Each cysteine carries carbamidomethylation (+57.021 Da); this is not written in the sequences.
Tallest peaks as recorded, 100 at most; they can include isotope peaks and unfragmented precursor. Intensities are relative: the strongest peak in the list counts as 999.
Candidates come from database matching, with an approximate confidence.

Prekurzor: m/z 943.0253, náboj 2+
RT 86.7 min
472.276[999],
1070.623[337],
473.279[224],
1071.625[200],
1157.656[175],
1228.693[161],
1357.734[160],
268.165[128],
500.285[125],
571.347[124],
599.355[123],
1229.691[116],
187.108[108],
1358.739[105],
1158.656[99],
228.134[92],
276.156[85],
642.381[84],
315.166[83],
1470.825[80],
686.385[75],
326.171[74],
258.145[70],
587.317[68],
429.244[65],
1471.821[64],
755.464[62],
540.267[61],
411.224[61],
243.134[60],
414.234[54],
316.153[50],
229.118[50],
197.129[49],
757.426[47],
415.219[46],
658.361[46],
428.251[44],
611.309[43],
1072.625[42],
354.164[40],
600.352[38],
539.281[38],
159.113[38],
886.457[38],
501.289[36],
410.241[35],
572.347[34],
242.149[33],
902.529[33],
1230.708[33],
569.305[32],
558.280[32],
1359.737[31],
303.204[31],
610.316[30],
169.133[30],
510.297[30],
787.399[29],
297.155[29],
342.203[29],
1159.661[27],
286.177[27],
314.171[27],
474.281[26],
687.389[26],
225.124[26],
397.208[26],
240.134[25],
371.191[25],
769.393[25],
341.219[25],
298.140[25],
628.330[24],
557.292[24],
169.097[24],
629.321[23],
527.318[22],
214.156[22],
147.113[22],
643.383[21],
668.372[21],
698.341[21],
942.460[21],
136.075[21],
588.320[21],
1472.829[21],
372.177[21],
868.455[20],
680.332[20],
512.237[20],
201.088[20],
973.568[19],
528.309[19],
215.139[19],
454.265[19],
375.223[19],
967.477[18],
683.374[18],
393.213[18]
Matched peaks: 472.276 y4, 1070.623 y10, 473.279 y4 M+1, 1071.625 y10 M+1, 1157.656 y11, 1228.693 y12, 1357.734 y13, 268.165 b3-H2O, 500.285 internal PAFLA, 571.347 y5, 599.355 internal PAFLAV, 1229.691 y12 M+1, 187.108 b2, 1358.739 y13 M+1, 1158.656 y11 M+1, 228.134 internal VQ, 276.156 y2, 642.381 y6, 315.166 internal SVQ, 1470.825 y14, 326.171 internal PVE, 258.145 y2-H2O, 1471.821 y14 M+1, 755.464 y7, 243.134 internal LE, 414.234 b4, 229.118 internal VE, 197.129 internal VP, 428.251 internal SVQL, 1072.625 y10 M+2, 159.113 a2, 501.289 internal PAFLA M+1, 572.347 y5 M+1, 242.149 internal QL, 902.529 y8, 1359.737 y13 M+2, 169.133 internal VP-CO, 510.297 b5-NH3, 297.155 internal SVQ-H2O, 1159.661 y11 M+2, 286.177 b3, 314.171 internal LEA, 474.281 y4 M+2, 225.124 internal LE-H2O, 397.208 b4-NH3, 371.191 internal QLE, 341.219 internal VQL, 169.097 b2-H2O, 527.318 b5, 214.156 internal QL-CO, 147.113 y1, 643.383 y6 M+1, 1472.829 y14 M+2, 201.088 internal EA, 973.568 y9, 215.139 internal LE-CO, 454.265 y4-H2O, 375.223 y3
First choice: VSVQLEASPAFLAVPVEK picked at isotope +1 - leaning, 80%; VSVQ[Deamidated]LEASPAFLAVPVEK - doubtful, 10%
Deamidation and a 13C precursor both add about 1 Da.
Taxon: Homo sapiens

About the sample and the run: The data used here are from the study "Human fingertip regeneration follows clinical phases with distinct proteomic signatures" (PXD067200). The sample was taken from Homo sapiens. Recorded for this sample: material: wound fluid; clinical group: fingertip amputation wound; treatment: silicone finger cap. Digestion of the proteins employed trypsin. For these measurements the instrument was Q Exactive HF.